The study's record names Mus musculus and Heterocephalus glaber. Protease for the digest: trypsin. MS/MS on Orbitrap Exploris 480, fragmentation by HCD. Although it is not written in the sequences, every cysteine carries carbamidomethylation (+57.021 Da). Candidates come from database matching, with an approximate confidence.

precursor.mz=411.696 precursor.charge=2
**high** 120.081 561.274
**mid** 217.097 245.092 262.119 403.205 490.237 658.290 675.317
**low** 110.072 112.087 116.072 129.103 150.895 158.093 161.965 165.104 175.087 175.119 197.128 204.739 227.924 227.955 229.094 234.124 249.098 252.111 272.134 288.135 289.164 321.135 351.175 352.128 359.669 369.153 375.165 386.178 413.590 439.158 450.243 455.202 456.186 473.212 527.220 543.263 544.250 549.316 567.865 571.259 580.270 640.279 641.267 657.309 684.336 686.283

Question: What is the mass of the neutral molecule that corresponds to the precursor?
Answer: 821.377 Da [(m/z − 1.00728) × 2].

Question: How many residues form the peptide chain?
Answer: Residue count: 7.

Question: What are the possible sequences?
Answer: {"FNASNNR": "99%"}

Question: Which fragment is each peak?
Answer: immonium R-17 = 112.087, immonium F = 120.081, y1-17 = 158.093, y1 = 175.119, NN internal = 229.094, a2 = 234.124, b2-17 = 245.092, b2 = 262.119, y2-17 = 272.134, y2 = 289.164, y3-17 = 386.178, y3 = 403.205, y4-17 = 473.212, y4 = 490.237, y5-18 = 543.263, y5-17 = 544.250, y5 = 561.274, y6-18 = 657.309, y6-17 = 658.290, y6 = 675.317
Likely co-fragmented peptide: GGHVVVQK, charge 2, m/z 412.24; its peaks: b3 = 252.111, b4 = 351.175, b5 = 450.243, b6 = 549.316